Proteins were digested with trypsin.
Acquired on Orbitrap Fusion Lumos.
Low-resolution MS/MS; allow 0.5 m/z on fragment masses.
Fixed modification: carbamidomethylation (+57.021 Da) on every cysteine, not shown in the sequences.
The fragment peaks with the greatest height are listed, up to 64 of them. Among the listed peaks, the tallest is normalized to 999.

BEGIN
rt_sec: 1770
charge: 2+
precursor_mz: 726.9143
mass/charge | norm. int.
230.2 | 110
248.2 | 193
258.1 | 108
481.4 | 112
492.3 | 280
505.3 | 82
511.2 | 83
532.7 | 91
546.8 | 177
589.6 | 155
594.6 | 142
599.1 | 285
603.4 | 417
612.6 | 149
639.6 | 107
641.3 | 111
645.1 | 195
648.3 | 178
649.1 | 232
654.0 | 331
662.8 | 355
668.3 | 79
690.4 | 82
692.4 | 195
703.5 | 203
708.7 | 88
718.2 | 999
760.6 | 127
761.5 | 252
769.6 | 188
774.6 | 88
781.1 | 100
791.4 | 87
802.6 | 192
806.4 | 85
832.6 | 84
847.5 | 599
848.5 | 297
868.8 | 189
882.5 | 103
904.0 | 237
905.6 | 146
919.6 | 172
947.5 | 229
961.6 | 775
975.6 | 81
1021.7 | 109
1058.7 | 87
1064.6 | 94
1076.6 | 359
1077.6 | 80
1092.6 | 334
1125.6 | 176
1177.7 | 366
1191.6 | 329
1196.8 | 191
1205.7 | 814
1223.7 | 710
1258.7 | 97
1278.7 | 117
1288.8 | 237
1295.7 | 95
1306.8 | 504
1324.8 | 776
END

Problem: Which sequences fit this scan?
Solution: KTFDLRPYALTK (very strong, 99%)

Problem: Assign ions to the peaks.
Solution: 718.2: p-H2O++, 1205.7: b10, 1324.8: y11, 961.6: y8, 1223.7: y10, 1306.8: b11, 603.4: b10++ or y10-H2O++, 1076.6: y9, 662.8: y11++, 1092.6: b9, 654.0: b11++ or y11-H2O++, 492.3: b4, 761.5: b6, 1288.8: b11-H2O, 692.4: y6, 248.2: y2, 546.8: b9++, 612.6: y10++, 1278.7: a11, 481.4: y8++, 230.2: b2, 1021.7: b8, 1064.6: a9, 1077.6: y9 iso1

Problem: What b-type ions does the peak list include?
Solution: b2, b4, b6, b8, b9, b10 and b11.

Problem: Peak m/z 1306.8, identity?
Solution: That peak, m/z 1306.8, is b11: the first 11 residues (KTFDLRPYALT), charge 1+.